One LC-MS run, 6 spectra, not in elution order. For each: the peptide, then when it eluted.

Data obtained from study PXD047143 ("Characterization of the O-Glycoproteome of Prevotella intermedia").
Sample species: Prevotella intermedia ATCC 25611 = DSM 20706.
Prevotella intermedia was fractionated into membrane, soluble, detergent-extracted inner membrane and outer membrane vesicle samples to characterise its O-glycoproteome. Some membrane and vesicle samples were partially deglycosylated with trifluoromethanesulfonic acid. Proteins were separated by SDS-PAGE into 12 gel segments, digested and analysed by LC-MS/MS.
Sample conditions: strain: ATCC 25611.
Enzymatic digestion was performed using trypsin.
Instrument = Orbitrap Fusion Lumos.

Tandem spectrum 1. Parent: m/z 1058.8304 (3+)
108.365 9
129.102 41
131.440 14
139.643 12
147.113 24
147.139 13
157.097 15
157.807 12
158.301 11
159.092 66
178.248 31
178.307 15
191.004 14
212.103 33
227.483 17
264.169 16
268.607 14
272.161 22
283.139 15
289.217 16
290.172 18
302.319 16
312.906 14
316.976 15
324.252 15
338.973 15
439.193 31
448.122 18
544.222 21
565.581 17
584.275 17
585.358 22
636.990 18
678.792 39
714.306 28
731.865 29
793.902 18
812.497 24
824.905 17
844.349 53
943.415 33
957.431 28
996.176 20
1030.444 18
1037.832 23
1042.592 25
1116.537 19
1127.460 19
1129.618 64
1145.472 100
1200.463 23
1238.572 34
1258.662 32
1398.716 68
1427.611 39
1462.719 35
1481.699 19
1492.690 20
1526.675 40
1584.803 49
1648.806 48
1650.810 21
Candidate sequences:
1. GVEEEYHVSDPNAVWGM(ox)ESTEARPVVE(me)K, probability 0.90
What each peak is: a2 (129.102), y1 (147.113), b2 (157.097), imm(W) (159.092), PN internal (212.103), y2-H2O (272.161), PNA internal (283.139), y2 (290.172), HVSD internal (439.193), b5 (544.222), y5 (585.358), b12++ (678.792), b13++ (714.306), y13++ (731.865), y7 (812.497), y14++ (824.905), b7 (844.349), b8 (943.415), b9 (1030.444), y9 (1042.592), y20++ (1116.537), b10-H2O (1127.460), y10 (1129.618), b10 (1145.472), y11 (1258.662), y13-CH4SO (1398.716), b13 (1427.611), y13 (1462.719), b14 (1526.675), y14-CH4SO (1584.803), y14 (1648.806)
RT (min): 36.3

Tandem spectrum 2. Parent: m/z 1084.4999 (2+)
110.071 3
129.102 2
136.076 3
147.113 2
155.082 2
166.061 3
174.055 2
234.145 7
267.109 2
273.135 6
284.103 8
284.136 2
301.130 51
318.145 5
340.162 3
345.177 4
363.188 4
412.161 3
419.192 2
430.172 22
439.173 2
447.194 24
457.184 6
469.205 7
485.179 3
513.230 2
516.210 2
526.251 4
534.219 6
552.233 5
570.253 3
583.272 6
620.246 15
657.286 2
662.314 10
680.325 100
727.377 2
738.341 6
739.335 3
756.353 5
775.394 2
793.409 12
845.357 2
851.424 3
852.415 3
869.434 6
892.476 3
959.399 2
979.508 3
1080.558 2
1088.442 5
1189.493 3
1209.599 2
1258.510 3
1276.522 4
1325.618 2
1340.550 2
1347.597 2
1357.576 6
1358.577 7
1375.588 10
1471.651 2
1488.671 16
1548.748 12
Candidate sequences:
1. YHEW(kyn)PQNETSVIPGYESK, probability 0.90
What each peak is: imm(H) (110.071), y1-H2O (129.102), imm(Y) (136.076), y1 (147.113), PG internal (155.082), y2 (234.145), HE internal (267.109), a2 (273.135), b2 (301.130), PGY internal (318.145), PQN internal (340.162), y3-H2O (345.177), y3 (363.188), b3-H2O (412.161), b3 (430.172), HEW(kyn)-H2O internal (439.173), HEW(kyn) internal (457.184), PQNE internal (469.205), y4 (526.251), PGYES internal (534.219), PQNET internal (570.253), y5 (583.272), b4 (620.246), PQNETS internal (657.286), y6 (680.325), y7-H2O (775.394), y7 (793.409), b6 (845.357), y8 (892.476), b7 (959.399), y9 (979.508), y10 (1080.558), b8 (1088.442), b9 (1189.493), y11 (1209.599), b10-H2O (1258.510), b10 (1276.522), a11 (1347.597), b11-H2O (1357.576), b11-H2O isotope (1358.577), b11 (1375.588), b12-NH3 (1471.651), b12 (1488.671), y14 (1548.748)
RT (min): 32.6

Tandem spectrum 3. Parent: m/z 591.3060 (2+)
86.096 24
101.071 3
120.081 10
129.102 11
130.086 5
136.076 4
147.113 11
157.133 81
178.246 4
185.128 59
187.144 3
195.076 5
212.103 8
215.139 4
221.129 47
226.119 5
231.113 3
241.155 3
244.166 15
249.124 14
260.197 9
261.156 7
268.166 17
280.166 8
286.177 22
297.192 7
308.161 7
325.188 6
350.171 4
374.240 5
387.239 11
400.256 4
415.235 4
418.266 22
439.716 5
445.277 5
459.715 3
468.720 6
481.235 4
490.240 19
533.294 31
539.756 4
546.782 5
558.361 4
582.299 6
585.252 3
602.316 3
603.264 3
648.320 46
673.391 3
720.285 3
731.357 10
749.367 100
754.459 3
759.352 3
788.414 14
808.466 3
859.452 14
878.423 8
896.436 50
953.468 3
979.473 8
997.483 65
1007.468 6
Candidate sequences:
1. ALTFTN(deam)DGTLK, probability 0.99
What each peak is: imm(L/I) (86.096), imm(F) (120.081), y1-H2O (129.102), y1-NH3 (130.086), y1 (147.113), a2 (157.133), b2 (185.128), LT-CO internal (187.144), LT internal (215.139), TF-CO internal (221.129), TF-H2O internal (231.113), TF internal (249.124), y2 (260.197), b3-H2O (268.166), b3 (286.177), TFT internal (350.171), y4-H2O (400.256), b4-H2O (415.235), y4 (418.266), y8-H2O++ (439.716), y9-H2O++ (490.240), y5 (533.294), y10-H2O++ (546.782), precursor-H2O++ (582.299), y6 (648.320), y7-H2O (731.357), y7 (749.367), y8-H2O (878.423), y8 (896.436), y9-H2O (979.473), y9 (997.483)
RT (min): 35.5

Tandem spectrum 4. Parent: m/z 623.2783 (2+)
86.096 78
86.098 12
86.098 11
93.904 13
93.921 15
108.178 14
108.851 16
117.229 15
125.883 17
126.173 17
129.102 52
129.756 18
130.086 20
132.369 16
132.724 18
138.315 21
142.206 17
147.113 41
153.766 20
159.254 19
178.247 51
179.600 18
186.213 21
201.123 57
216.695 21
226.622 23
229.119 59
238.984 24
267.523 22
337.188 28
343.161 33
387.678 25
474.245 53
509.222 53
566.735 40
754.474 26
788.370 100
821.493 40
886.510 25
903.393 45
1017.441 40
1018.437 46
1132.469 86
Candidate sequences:
1. IDNDGEQHW(kyn)K, probability 0.90
What each peak is: imm(L/I) (86.096), y1-H2O (129.102), y1-NH3 (130.086), y1 (147.113), a2 (201.123), b2 (229.119), y2 (337.188), b3 (343.161), y3 (474.245), y8++ (509.222), y9++ (566.735), y6 (788.370), y7 (903.393), y8 (1017.441), y8 isotope (1018.437), y9 (1132.469)
RT (min): 18.9

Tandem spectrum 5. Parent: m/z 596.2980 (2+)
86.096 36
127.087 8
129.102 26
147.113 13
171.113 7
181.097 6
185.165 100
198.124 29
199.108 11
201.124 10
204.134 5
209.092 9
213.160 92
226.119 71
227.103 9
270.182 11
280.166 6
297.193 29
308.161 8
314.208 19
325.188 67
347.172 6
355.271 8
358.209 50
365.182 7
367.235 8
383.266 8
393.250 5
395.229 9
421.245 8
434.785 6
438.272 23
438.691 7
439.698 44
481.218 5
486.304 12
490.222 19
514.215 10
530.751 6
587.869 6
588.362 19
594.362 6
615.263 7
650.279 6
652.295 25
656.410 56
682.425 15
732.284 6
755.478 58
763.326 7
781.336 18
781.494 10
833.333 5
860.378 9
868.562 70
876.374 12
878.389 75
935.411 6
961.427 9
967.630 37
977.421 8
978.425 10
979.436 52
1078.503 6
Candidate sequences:
1. IVTPEGTEW(diox)K, probability 0.90
What each peak is: imm(L/I) (86.096), y1-H2O (129.102), y1 (147.113), TP-CO internal (171.113), TP-H2O internal (181.097), a2 (185.165), TP internal (199.108), VT internal (201.124), PE-H2O internal (209.092), b2 (213.160), PE internal (227.103), b3 (314.208), y2-H2O (347.172), y2 (365.182), b4-H2O (393.250), y7++ (439.698), y8-H2O++ (481.218), y8++ (490.222), PEGTE internal (514.215), y9-H2O++ (530.751), y5 (652.295), PEGTEW(diox) internal (732.284), y6-H2O (763.326), y6 (781.336), y7-H2O (860.378), y7 (878.389), y8-H2O (961.427), y8 (979.436), y9 (1078.503)
RT (min): 30.2

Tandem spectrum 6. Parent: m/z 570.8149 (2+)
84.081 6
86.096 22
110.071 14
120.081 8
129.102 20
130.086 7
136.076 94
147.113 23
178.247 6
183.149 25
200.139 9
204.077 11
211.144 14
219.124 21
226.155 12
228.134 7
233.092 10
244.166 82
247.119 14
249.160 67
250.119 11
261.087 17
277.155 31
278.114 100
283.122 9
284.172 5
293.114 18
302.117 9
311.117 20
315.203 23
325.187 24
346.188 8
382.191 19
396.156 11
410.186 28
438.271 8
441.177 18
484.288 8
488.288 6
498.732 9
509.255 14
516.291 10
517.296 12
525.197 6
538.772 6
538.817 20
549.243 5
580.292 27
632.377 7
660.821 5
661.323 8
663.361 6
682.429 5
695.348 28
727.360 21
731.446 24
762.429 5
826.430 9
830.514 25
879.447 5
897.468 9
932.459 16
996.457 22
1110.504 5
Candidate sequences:
1. (ac)-MHVVAFVAPK, probability 0.90
What each peak is: imm(K-NH3) (84.081), imm(H) (110.071), imm(F) (120.081), y1-H2O (129.102), y1-NH3 (130.086), y1 (147.113), y2-H2O (226.155), y2 (244.166), a2 (283.122), b2 (311.117), y3 (315.203), a3 (382.191), b3 (410.186), y9++ (484.288), b4 (509.255), b5 (580.292), y6 (632.377), b6 (727.360), y7 (731.446), b7 (826.430), y8 (830.514), b8-H2O (879.447), b8 (897.468)
RT (min): 33.5